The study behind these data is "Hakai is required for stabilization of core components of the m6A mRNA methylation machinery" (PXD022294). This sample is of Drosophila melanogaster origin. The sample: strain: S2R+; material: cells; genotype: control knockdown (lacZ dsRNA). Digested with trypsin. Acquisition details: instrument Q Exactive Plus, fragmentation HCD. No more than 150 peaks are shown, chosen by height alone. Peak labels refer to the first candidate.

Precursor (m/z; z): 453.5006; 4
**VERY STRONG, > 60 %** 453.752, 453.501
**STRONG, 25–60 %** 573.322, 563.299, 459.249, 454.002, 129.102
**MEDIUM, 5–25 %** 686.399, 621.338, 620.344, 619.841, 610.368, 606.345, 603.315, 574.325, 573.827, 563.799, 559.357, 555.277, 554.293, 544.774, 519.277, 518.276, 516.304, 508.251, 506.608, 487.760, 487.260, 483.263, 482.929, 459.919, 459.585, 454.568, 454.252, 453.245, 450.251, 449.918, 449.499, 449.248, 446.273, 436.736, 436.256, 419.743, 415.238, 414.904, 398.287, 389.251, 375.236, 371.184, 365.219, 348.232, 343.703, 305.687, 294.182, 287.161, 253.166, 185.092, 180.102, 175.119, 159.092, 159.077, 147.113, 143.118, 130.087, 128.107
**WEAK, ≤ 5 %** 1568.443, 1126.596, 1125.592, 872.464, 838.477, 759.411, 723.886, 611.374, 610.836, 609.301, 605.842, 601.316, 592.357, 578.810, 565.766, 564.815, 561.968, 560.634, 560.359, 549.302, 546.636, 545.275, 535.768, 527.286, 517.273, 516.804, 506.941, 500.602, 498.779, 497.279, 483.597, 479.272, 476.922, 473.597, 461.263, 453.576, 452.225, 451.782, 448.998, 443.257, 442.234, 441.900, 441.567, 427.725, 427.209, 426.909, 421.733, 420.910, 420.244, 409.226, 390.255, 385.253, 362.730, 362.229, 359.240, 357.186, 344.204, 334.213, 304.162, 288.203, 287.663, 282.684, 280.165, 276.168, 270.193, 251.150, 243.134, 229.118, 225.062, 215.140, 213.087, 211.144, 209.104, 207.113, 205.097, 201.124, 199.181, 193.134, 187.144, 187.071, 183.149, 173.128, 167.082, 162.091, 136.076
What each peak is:
  147.113 y1
  294.182 y2
  365.219 y3
  436.256 y4
  287.161 y5 2+
  686.399 y6
  343.703 y6 2+
  872.464 y8
  436.736 y8 2+
  487.260 y9 2+
  544.774 y10 2+
  601.316 y11 2+
  270.193 b2
  398.287 b3
  610.368 b5
  305.687 b5 2+
  362.229 b6 2+
  838.477 b7
  419.743 b7 2+
  280.165 b7 3+
  498.779 b9 2+
  1125.592 b10
  563.299 b10 2+
  619.841 b11 2+
  459.249 b12 3+
  723.886 b13 2+
  482.929 b13 3+
  759.411 b14 2+
  506.608 b14 3+
  129.102 y1-H2O
  130.087 y1-NH3
  535.768 y10-H2O 2+
  253.166 b2-NH3
  592.357 b5-H2O
  461.263 b8-H2O 2+
  554.293 b10-H2O 2+
  610.836 b11-H2O 2+
  448.998 p-H2O 4+
  449.248 p-NH3 4+
  453.501 p 4+
  159.077 int(TG)
  185.092 int(PD-CO)
  187.071 int(GE)
  201.124 int(DL-CO)
  209.104 int(HA)
  213.087 int(PD)
  215.140 int(EL-CO)
  229.118 int(DL)
  243.134 int(EL)
  251.150 int(LH)
  427.209 int(HAAF)
  287.663 y5 2+ iso1
  344.204 y6 2+ iso1
  362.730 b6 2+ iso1
  420.244 b7 2+ iso1
  449.499 p-NH3 4+ iso1
  453.752 p 4+ iso1
  454.002 p 4+ iso2
  454.252 p 4+ iso3
  459.585 b12 3+ iso1
  459.919 b12 3+ iso2
  483.263 b13 3+ iso1
  483.597 b13 3+ iso2
  487.760 y9 2+ iso1
  506.941 b14 3+ iso1
  545.275 y10 2+ iso1
  563.799 b10 2+ iso1
  611.374 b5 iso1
  620.344 b11 2+ iso1
  1126.596 b10 iso1
Candidate peptides: {"IRKPDLDTGELHAAFK": 0.99}
Error: -0.2 ppm; Taxon: Drosophila melanogaster